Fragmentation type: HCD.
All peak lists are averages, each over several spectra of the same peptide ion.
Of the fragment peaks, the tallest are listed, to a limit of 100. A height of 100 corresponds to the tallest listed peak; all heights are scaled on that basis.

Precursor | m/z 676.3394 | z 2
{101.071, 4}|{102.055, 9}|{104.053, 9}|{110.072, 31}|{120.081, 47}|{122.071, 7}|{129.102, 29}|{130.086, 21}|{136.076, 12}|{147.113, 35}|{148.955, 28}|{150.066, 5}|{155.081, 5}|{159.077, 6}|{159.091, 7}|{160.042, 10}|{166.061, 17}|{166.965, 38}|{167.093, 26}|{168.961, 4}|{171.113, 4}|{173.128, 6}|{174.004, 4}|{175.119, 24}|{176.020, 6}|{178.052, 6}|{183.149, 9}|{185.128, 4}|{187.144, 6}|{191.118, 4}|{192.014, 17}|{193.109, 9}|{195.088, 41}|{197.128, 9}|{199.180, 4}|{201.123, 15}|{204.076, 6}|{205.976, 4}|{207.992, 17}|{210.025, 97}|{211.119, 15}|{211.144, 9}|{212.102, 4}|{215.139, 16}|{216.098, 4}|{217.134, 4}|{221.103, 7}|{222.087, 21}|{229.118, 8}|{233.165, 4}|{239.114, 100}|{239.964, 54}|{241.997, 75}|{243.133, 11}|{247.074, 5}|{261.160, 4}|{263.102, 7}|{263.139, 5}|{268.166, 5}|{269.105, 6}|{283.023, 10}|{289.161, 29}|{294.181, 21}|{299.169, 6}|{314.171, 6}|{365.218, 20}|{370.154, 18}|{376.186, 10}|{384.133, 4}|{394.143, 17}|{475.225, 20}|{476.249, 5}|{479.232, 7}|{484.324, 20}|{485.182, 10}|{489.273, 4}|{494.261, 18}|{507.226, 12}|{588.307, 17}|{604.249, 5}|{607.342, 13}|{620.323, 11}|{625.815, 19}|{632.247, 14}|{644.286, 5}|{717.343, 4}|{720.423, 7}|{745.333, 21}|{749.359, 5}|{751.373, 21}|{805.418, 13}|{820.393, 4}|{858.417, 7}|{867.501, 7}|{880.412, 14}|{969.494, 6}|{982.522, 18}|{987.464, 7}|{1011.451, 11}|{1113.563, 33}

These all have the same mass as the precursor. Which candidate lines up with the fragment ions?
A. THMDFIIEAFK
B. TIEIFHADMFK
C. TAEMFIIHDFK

Best fit: A
Matched b and y ions stand at 17 for A, 4 for B and 3 for C.

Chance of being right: 99%
Peaks accounted for: {"y1": 147.11, "y2": 294.18, "y3": 365.22, "y4": 494.26, "y5": 607.34, "y6": 720.42, "y7": 867.50, "y8": 982.52, "y9": 1113.56, "y10++": 625.82, "b2": 239.11, "b3": 370.15, "b4": 485.18, "b5": 632.25, "b6": 745.33, "b7": 858.42, "b8": 987.46, "y1-H2O": 129.10, "y1-NH3": 130.09, "y4-H2O": 476.25, "b2-H2O": 221.10, "a2": 211.12, "a5": 604.25, "a6": 717.34, "IEA internal": 314.17, "DFI internal": 376.19, "HMD internal": 384.13, "MDF internal": 394.14, "DFII internal": 489.27, "MDFI internal": 507.23, "imm E": 102.06, "imm M": 104.05, "imm H": 110.07, "imm F": 120.08}